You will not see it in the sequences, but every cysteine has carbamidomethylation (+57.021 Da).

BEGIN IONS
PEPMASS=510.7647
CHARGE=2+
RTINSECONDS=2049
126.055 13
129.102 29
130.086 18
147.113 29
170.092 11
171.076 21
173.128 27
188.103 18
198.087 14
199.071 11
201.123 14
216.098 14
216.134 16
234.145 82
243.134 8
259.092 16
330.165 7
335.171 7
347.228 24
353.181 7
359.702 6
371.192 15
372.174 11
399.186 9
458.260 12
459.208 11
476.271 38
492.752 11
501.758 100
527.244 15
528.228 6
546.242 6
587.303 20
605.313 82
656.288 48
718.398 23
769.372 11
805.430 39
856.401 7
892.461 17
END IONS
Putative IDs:
- QSSLEEISK, probability 99%
PTMs: none; Formula: C42H73N11O18; Calculated mass: 1019.5135 Da; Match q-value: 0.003; Taxon: Glycine max
Assignments: prec-H2O²⁺ at 501.76, y2 at 234.15, y5 at 605.31, b6-H2O at 656.29, y7 at 805.43, y4 at 476.27, y1 at 147.11, y1-H2O at 129.10, int. SL-CO at 173.13, y3 at 347.23, y6 at 718.40, y5-H2O at 587.30, a2 at 188.10, y1-NH3 at 130.09, y8 at 892.46, y2-H2O at 216.13, int. EE at 259.09, b5-H2O at 527.24, b2-H2O at 198.09, int. SL at 201.12, b2 at 216.10, y4-H2O at 458.26, int. SLEE at 459.21, b2-NH3 at 199.07, b7-H2O at 769.37, int. LEE at 372.17, b4-NH3 at 399.19, int. LE at 243.13, b8-H2O at 856.40, int. SLE at 330.17, b5-NH3 at 528.23, y6²⁺ at 359.70

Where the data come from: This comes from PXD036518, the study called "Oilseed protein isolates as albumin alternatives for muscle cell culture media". Sample conditions: organism: Glycine max; material: soybean protein isolate; extract: alkaline extraction, acid precipitation, soluble at pH 7.2, ultrafiltration 3 kDa. Digestion: trypsin. The peptide ions were fragmented by HCD; the mass spectrometer was Orbitrap Exploris 480.